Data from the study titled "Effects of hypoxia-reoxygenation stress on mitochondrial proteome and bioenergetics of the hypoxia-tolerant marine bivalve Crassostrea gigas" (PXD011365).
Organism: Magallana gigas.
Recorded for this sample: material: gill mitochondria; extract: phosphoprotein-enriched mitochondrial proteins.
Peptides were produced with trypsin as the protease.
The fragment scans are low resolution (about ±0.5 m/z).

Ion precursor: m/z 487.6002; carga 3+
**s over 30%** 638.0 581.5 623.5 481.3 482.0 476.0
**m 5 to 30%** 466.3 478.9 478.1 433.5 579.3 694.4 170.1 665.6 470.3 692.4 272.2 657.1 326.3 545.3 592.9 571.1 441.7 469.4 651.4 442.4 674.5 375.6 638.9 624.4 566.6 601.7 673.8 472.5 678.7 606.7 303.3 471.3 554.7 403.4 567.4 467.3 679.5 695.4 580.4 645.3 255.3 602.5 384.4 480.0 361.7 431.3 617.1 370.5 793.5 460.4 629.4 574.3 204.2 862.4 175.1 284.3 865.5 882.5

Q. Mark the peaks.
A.
204.2  y2 +GK
303.3  y3 +V
466.3  y4 +Y
579.3  y5 +L
694.4  y6 +D
793.5  y7 +V
581.5  y10++ +RPD
638.0  y11++ +I
384.4  b6++
882.5  b7 +D
441.7  b7++
651.4  b5-NH3
272.2  a2
482.0  parent-H2O+++
467.3  y4 isotope
580.4  y5 isotope
695.4  y6 isotope

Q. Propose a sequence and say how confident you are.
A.
1) WIRPDVDLYVGK | 0.99

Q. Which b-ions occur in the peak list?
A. b6 and b7.